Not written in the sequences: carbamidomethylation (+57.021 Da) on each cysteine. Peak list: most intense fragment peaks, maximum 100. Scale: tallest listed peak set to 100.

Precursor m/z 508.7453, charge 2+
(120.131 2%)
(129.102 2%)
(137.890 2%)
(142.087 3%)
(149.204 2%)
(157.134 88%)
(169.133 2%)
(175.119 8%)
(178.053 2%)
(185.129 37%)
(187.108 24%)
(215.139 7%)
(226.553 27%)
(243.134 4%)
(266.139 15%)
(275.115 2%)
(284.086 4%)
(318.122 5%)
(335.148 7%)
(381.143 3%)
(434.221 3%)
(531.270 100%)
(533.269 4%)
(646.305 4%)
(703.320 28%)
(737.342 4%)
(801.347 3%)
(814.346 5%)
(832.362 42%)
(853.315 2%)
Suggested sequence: ALEGDPVCR (almost certain, 99%)
Formula: C41H69N13O15S
Matched intensity: 80%
Bonds covered: 7 of 8
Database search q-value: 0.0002
Protein match: Acetate kinase (ackA, A0A1M7TBT8)
Taxon: Fervidobacterium gondwanense
Order not shown by the fragments: A1-L2
Ion assignments: 157.13: a2, 175.12: y1, 185.13: b2, 215.14: internal LE-CO, 243.13: internal LE, 266.14: y4++, 318.12: y2-NH3, 335.15: y2, 434.22: y3, 531.27: y4, 646.31: y5, 703.32: y6, 814.35: y7-H2O, 832.36: y7

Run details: The biological material was derived from Fervidobacterium gondwanense DSM 13020. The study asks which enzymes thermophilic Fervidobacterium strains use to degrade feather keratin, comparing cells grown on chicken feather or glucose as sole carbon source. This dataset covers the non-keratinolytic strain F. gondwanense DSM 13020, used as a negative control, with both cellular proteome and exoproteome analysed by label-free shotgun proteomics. Recorded for this sample: strain: DSM 13020; genome: CP126501. The digest was prepared with trypsin. The peptides were measured on Orbitrap Exploris 480.